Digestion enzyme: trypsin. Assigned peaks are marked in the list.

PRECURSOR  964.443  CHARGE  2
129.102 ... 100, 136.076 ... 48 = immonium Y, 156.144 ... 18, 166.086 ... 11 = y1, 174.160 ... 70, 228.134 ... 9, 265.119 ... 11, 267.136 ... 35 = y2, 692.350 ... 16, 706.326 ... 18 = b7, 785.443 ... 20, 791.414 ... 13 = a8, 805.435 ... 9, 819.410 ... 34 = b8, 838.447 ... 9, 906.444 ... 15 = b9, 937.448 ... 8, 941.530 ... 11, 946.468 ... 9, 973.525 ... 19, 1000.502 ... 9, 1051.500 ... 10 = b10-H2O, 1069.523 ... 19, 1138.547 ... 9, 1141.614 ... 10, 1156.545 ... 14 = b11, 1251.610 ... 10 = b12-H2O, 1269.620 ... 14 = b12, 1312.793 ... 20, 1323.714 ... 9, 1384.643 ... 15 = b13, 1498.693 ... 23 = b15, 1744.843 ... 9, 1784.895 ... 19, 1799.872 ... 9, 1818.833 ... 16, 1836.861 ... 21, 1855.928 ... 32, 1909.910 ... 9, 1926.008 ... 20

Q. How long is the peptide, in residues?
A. 18 amino acid residues.

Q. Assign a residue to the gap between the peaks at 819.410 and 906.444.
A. For a gap of 87.034, the match is serine (S), with residue mass 87.032.

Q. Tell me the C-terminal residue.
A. F, that is, phenylalanine.

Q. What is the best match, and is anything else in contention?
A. GPSQAQHISYSLDGGYTF
Estimated probability: 99%

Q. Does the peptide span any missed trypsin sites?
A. There are none.

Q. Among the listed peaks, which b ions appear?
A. b7, b8, b9, b11, b12, b13 and b15.